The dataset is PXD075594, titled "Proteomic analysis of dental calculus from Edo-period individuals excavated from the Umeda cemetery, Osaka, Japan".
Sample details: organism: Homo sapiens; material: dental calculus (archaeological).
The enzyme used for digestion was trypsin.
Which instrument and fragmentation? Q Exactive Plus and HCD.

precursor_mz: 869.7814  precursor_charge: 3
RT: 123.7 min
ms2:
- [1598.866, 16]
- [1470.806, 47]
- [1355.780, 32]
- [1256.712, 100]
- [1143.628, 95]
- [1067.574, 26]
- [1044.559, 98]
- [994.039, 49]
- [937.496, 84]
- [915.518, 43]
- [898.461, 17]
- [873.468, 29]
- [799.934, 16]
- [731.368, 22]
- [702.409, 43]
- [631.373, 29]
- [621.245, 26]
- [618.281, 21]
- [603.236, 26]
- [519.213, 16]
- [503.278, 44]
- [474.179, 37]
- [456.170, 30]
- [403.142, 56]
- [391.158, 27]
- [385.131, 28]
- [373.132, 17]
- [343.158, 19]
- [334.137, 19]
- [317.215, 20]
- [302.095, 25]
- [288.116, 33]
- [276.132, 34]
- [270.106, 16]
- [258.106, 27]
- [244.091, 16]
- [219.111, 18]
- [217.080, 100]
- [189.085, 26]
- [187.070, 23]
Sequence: TDADAFLGAFQDVLVENVAKGEAVK
Reliability: confident, 99%
Modifications: none
Calculated mass: 2606.3228 Da
Mass error: -0.2 ppm
Cleavages seen: 18 of 24
Observed mass: 2606.322 Da
Order not fixed by the main ion series: T1-D2, G8-A9, N17-V18, G21-E22, A23-K25
Matched peaks: 1256.712: y12, 217.080: b2, 1044.559: y10, 1143.628: y11, 937.496: y18++, 403.142: b4, 994.039: y19++, 1470.806: y14, 503.278: y5, 915.518: y9, 702.409: y7, 474.179: b5, 276.132: int. FQ, 288.116: b3, 1355.780: y13, 456.170: b5-H2O, 631.373: y6, 873.468: y16++, 385.131: b4-H2O, 258.106: int. ADA, 391.158: int. FQD, 189.085: a2, 603.236: b6-H2O, 1067.574: y20++, 621.245: b6, 302.095: int. DAD, 187.070: int. DA, 317.215: y3, 334.137: int. DAF, 343.158: int. QDV, 219.111: int. AF, 373.132: int. DADA, 244.091: int. QD, 270.106: b3-H2O, 1598.866: y15, 799.934: y15++